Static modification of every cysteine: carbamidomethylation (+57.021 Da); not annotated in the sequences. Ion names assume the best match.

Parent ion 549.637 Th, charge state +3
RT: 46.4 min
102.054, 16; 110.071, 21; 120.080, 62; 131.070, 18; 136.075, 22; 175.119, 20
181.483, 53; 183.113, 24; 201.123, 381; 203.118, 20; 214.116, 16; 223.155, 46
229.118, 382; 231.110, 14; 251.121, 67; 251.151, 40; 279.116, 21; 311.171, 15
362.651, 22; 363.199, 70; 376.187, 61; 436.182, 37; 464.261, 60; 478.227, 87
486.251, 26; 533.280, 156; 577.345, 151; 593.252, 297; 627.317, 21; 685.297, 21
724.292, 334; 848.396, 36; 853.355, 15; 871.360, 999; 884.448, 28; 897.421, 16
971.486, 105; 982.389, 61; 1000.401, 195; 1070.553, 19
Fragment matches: Imm-H (110.071); a2 (223.155); b2 (251.151); b4 (464.261); y10^2 (486.251); b5 (577.345); y6 (627.317); y9 (884.448); y10 (971.486); y11 (1070.553)
Top candidate: HIVNIVSGSLNHAASK
Conf.: high
Alternative assignments: none in contention
Mods: none
Elemental formula: C71H119N23O22
Calculated mass: 1645.8900 Da
Matched intensity: 13%
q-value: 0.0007
Source protein: Serine--tRNA ligase, cytoplasmic (SARS1, P49591)
Organism: Homo sapiens
Cleavage: one end was not made by the enzyme

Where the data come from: Origin (species): Homo sapiens. Experimental condition: strain: HEK293T; material: cells; genotype: overexpression of FLAG-tagged LARS; extract: anti-FLAG affinity purification, in-gel digest of LARS band. Proteins were subjected to digestion with trypsin. Data were collected on Orbitrap Eclipse.